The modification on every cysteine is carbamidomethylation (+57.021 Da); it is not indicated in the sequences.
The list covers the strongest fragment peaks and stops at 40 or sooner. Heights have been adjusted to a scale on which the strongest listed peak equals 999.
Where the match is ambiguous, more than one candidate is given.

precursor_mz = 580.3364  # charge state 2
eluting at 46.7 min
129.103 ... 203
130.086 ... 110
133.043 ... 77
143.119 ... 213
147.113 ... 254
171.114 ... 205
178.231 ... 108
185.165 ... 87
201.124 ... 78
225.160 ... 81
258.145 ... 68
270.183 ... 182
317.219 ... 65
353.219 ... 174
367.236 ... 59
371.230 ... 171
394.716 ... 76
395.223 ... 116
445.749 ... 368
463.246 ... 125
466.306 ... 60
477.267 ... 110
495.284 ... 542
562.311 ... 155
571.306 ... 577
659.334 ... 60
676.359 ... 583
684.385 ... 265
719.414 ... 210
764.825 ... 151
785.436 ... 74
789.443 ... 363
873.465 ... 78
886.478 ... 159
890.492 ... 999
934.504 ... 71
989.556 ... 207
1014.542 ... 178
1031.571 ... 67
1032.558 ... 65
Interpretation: GLVTINVCRK [near certain]
Formula: C49H90N16O14S
Error: +3.4 ppm
Backbone bonds with an ion: 7 of 9
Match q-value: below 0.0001
Measured neutral mass: 1158.658 Da
Residues whose order the peaks leave open: G1-L2, C8-R9
Interpreted peaks:
| m/z | ion |
|---|---|
| 147.113 | y1 |
| 463.246 | y3 |
| 562.311 | y4 |
| 676.359 | y5 |
| 789.443 | y6 |
| 395.223 | y6^2 |
| 890.492 | y7 |
| 445.749 | y7^2 |
| 989.556 | y8 |
| 495.284 | y8^2 |
| 171.114 | b2 |
| 270.183 | b3 |
| 371.230 | b4 |
| 129.103 | y1-H2O |
| 130.086 | y1-NH3 |
| 659.334 | y5-NH3 |
| 873.465 | y7-NH3 |
| 353.219 | b4-H2O |
| 466.306 | b5-H2O |
| 143.119 | a2 |
| 201.124 | internal VT |
| 133.043 | imm C(cam) |

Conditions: Protease used: trypsin. The instrument in this experiment was Orbitrap Fusion Lumos; ions were fragmented by HCD.